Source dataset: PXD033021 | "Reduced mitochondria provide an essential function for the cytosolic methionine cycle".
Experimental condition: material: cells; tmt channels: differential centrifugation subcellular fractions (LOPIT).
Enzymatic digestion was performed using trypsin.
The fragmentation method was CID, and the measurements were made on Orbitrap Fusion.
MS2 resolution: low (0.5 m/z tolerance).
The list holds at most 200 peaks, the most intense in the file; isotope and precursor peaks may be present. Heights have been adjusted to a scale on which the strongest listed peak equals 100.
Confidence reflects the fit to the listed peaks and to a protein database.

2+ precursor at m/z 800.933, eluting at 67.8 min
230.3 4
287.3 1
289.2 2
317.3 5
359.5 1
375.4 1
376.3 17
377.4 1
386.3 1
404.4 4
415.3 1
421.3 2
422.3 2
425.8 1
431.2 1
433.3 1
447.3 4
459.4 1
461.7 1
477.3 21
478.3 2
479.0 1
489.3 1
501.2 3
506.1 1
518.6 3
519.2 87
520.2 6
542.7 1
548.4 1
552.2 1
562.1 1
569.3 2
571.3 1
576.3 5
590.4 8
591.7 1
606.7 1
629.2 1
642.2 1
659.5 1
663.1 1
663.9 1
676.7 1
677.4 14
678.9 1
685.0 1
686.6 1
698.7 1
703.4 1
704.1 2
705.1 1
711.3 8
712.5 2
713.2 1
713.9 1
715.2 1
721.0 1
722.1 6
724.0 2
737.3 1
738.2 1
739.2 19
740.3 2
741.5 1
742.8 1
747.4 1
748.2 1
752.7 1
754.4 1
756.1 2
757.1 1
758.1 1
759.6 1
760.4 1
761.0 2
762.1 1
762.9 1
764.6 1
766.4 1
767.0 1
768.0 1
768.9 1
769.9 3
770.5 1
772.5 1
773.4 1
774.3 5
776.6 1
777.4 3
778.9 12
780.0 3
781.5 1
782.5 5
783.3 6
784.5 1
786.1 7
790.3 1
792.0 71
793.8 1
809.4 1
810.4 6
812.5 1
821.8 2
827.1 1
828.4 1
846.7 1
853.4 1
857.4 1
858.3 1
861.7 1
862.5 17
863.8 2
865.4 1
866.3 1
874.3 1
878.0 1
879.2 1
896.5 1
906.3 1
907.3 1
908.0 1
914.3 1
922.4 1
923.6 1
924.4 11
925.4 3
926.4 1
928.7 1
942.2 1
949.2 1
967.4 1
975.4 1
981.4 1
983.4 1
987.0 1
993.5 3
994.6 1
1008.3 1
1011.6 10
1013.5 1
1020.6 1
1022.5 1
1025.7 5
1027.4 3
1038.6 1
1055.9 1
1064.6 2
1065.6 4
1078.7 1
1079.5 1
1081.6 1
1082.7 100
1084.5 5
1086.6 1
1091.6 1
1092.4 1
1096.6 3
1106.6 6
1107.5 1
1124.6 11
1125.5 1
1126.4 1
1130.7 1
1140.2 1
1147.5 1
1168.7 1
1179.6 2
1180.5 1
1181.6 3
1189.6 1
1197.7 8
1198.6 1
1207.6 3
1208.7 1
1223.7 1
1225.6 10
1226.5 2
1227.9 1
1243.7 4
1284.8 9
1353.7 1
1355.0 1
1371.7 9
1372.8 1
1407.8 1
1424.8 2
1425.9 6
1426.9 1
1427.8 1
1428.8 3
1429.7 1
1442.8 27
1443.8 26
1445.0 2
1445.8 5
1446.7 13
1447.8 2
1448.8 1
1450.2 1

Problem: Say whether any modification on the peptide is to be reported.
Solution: Yes, it bears a TMT 6/10/11-plex tag on the N-terminus and a TMT 6/10/11-plex tag on K11.

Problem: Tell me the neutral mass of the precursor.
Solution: By the relation M = (m/z − 1.00728) × 2, M is 1599.851 Da.

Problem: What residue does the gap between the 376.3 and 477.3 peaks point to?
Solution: With a residue mass of 101.0, threonine (T) matches the gap of 101.0.

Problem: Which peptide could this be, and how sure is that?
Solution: (tmt)-SSDGYANSITK(tmt), 99%

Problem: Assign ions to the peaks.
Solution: 376.3 -> y1 +K(tmt), 477.3 -> y2 +T, 590.4 -> y3 +I, 677.4 -> y4 +S, 862.5 -> y6 +AN, 1025.7 -> y7 +Y, 1082.7 -> y8 +G, 1197.7 -> y9 +D, 1284.8 -> y10 +S, 317.3 -> b1 +(tmt)-S, 404.4 -> b2 +S, 519.2 -> b3 +D, 576.3 -> b4 +G, 810.4 -> b6 +YA, 924.4 -> b7 +N, 1011.6 -> b8 +S, 1124.6 -> b9 +I, 1225.6 -> b10 +T, 1064.6 -> y8-H2O, 1065.6 -> y8-NH3, 1179.6 -> y9-H2O, 501.2 -> b3-H2O, 993.5 -> b8-H2O, 1106.6 -> b9-H2O, 1207.6 -> b10-H2O, 711.3 -> a5, 782.5 -> a6, 1096.6 -> a9, 792.0 -> p-H2O 2+, 377.4 -> y1 isotope, 478.3 -> y2 isotope, 520.2 -> b3 isotope, 925.4 -> b7 isotope, 994.6 -> b8-H2O isotope, 1125.5 -> b9 isotope, 1180.5 -> y9-H2O isotope, 1198.6 -> y9 isotope, 1208.7 -> b10-H2O isotope, 1226.5 -> b10 isotope

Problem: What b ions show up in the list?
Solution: b1, b2, b3, b4, b6, b7, b8, b9 and b10.

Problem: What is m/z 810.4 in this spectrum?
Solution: m/z 810.4 is assigned as b6, that is, the first 6 residues (SSDGYA), charge 1+.

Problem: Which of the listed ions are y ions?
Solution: y1, y2, y3, y4, y6, y7, y8, y9 and y10.